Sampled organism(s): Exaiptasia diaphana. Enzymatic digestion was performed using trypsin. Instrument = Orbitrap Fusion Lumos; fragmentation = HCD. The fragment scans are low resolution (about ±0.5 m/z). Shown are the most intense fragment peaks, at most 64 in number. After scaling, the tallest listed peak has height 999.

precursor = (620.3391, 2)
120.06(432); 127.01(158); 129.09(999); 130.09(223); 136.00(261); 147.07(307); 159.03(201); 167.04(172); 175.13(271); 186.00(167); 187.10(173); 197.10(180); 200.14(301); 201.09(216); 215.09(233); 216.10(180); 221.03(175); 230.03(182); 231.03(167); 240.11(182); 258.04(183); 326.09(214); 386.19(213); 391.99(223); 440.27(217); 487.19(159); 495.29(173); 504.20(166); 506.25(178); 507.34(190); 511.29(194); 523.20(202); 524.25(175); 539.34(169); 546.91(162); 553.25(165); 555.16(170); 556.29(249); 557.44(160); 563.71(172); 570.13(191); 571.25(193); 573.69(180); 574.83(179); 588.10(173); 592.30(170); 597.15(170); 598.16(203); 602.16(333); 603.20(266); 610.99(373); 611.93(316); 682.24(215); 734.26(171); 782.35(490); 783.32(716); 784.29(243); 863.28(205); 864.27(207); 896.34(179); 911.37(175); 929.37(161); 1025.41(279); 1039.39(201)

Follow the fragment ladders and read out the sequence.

At charge 2+, a precursor m/z of 620.3391 gives a neutral mass of 1238.664 Da.

Reading the y ions from the C-terminus, with water plus a proton (19.018) as the start:
y1 175.13: +156.11 = R
y3 440.27: +265.14 = a gap consistent with H + K/Q
y4 553.25: +112.98 = L/I
y5 682.24: +128.99 = E
y6 783.32: +101.08 = T
y7 896.34: +113.02 = L/I
y8 1025.41: +129.07 = E
From: last y ion; to: whole peptide (MH+); difference: 214.26 = a gap consistent with D + V, or L/I + T

These singly charged ions give only part of the sequence: [214.26 Da]ELTEL[265.14 Da]R. L = Leu or Ile.

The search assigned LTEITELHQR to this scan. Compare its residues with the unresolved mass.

214.26 = LT (calculated 214.132)
265.14 = HQ (calculated 265.117)
Peptide mass: 1238.662 Da (calculated).

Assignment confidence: 0.99
Peak identities: 175.13 (y1) | 187.10 (a2) | 197.10 (b2-H2O) | 215.09 (b2) | 326.09 (b3-H2O) | 440.27 (y3) | 553.25 (y4) | 563.71 (y9^2) | 610.99 (parent-H2O^2) | 682.24 (y5) | 782.35 (b7-H2O) | 783.32 (y6) | 784.29 (y6 M+1) | 896.34 (y7) | 1025.41 (y8)